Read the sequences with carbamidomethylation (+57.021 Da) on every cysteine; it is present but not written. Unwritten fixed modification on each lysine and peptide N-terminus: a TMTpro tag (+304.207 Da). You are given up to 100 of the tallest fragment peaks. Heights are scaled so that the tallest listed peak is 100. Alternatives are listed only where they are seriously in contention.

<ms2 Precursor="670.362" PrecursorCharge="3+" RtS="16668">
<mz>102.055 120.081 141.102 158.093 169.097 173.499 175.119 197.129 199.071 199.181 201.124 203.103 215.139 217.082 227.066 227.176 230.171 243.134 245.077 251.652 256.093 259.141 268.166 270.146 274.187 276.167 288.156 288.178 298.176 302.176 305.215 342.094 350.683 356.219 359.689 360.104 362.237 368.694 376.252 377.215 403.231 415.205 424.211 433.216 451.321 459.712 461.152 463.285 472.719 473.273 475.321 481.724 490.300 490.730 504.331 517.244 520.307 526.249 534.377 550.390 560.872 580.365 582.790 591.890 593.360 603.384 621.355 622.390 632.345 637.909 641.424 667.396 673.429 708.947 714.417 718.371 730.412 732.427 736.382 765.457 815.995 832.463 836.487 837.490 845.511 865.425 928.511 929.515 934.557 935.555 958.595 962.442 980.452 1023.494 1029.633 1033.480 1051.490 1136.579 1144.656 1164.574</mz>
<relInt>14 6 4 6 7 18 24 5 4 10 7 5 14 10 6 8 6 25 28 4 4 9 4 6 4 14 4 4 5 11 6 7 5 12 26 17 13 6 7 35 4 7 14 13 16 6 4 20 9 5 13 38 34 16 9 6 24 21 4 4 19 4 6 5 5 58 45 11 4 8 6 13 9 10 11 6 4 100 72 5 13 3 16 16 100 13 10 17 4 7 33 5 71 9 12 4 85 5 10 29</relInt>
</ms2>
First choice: GTGTDEDALIEILTTR [confident, 99%]
PTMs: only the fixed ones | Elemental formula: C79[13C]7H146N20[15N]2O32 | Calculated mass: 2008.0649 Da | Share of listed intensity explained: 67% | Bonds covered: 15 of 15 | Source protein: Annexin A3 (Anxa3, O35639) | Position in protein: 105-120 | Taxon: Mus musculus
Annotation: immonium E = 102.055, y1-NH3 = 158.093, y1 = 175.119, int. LT-H2O = 197.129, int. TD-H2O = 199.071, int. LI-CO = 199.181, int. TT = 203.103, int. LT = 215.139, int. TD = 217.082, int. DE-H2O = 227.066, int. LI = 227.176, int. IE = 243.134, int. DE = 245.077, y2-NH3 = 259.141, y2 = 276.167, cleaved tag = 305.215, int. DED-H2O = 342.094, int. LIE = 356.219, int. DED = 360.104, b1 = 362.237, y3 = 377.215, int. TDED = 461.152, b2 = 463.285, y4-NH3 = 473.273, y4 = 490.300, b3 = 520.307, a4 = 593.360, y5 = 603.384, b4 = 621.355, y6-H2O = 714.417, b5-H2O = 718.371, y6 = 732.427, b5 = 736.382, y7 = 845.511, b6 = 865.425, y8 = 958.595, b7-H2O = 962.442, b7 = 980.452, a8 = 1023.494, y9 = 1029.633, b8-H2O = 1033.480, b8 = 1051.490, a9 = 1136.579, y10 = 1144.656, b9 = 1164.574
Probable co-eluting peptide: AVFVDLEPTVIDEVR (3+), giving y2 = 274.187, y3 = 403.231, b2 = 475.321, b3 = 622.390, y6 = 730.412, b5 = 836.487, y8 = 928.511

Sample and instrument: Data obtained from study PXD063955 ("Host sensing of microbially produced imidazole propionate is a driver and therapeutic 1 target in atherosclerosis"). Taxonomy: Mus musculus. Proteins were cut into peptides with trypsin. Instrument = Orbitrap Fusion; fragmentation = HCD.